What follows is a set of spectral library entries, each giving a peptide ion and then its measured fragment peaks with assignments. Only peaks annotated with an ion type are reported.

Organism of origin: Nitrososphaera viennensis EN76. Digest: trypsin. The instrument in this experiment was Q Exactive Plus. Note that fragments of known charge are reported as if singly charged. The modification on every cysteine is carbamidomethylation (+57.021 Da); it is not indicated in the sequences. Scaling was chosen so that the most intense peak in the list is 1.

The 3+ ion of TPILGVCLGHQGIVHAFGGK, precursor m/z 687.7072
MZ=147.113|INT=0.04 "y1+"
MZ=171.113|INT=0.43 "a2+"
MZ=181.096|INT=0.03 "b2-H2O+"
MZ=183.149|INT=0.37 "PI-CO internal"
MZ=185.166|INT=0.11 "IV-CO internal"
MZ=199.108|INT=0.43 "b2+"
MZ=199.180|INT=0.22 "IL-CO internal"
MZ=204.134|INT=0.03 "y2+"
MZ=211.144|INT=0.26 "PI internal"
MZ=213.160|INT=0.06 "IV internal"
MZ=227.176|INT=0.09 "IL internal"
MZ=261.156|INT=0.21 "y3+"
MZ=284.197|INT=0.02 "a3+"
MZ=294.181|INT=0.11 "b3-H2O+"
MZ=312.192|INT=0.55 "b3+"
MZ=317.128|INT=0.08 "GVC internal"
MZ=324.229|INT=0.07 "PIL internal"
MZ=397.283|INT=0.03 "a4+"
MZ=407.265|INT=0.03 "b4-H2O+"
MZ=408.223|INT=0.27 "y4+"
MZ=425.274|INT=0.10 "b4+"
MZ=430.212|INT=0.02 "LGVC internal"
MZ=479.261|INT=0.22 "y5+"
MZ=575.808|INT=0.03 "y11++"
MZ=616.318|INT=0.20 "y6+"
MZ=715.391|INT=0.15 "y7+"
MZ=790.408|INT=0.03 "y15++"
MZ=790.904|INT=0.04 "y15++ isotope"
MZ=885.493|INT=0.29 "y9+"
MZ=980.529|INT=0.02 "y19++"
MZ=996.530|INT=0.05 "y10-NH3+"
MZ=1013.552|INT=0.11 "y10+"
MZ=1150.606|INT=0.06 "y11+"
MZ=1207.632|INT=0.16 "y12+"
MZ=1480.751|INT=0.26 "y14+"
MZ=1636.835|INT=0.88 "y16+"
MZ=1749.922|INT=1.00 "y17+"
MZ=1863.000|INT=0.31 "y18+"
Probability correct: 0.99

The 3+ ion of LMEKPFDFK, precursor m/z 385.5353
MZ=84.081|INT=0.23 "immonium K-NH3"
MZ=86.097|INT=1.00 "immonium L/I"
MZ=104.053|INT=0.20 "immonium M"
MZ=120.081|INT=0.04 "immonium F"
MZ=129.102|INT=0.90 "y1-H2O+"
MZ=130.086|INT=0.05 "y1-NH3+"
MZ=147.113|INT=0.14 "y1+"
MZ=217.137|INT=0.15 "a2+"
MZ=233.095|INT=0.10 "ME-CO internal"
MZ=261.091|INT=0.04 "ME internal"
MZ=294.181|INT=0.35 "y2+"
MZ=360.155|INT=0.18 "PFD internal"
MZ=409.208|INT=0.03 "y3+"
MZ=488.252|INT=0.02 "KPFD internal"
MZ=653.328|INT=0.43 "y5+"
MZ=781.421|INT=0.04 "y6+"
Probability correct: 0.99